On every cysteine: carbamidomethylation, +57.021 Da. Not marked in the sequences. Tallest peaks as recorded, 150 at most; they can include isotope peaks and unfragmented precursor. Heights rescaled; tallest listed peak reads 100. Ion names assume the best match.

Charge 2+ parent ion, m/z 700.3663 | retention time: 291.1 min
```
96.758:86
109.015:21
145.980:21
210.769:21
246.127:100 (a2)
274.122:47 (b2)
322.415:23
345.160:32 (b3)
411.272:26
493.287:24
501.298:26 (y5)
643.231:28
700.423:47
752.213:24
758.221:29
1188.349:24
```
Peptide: CIATGPGIEPASVK - 60%
Measured neutral mass: 1398.718 Da

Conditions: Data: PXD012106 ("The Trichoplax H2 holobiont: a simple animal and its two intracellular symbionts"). The sample comes from Trichoplax sp. H2. Experimental condition: material: whole animals. Proteins were subjected to digestion with trypsin. Instrument used: Q Exactive. Fragmentation used: HCD.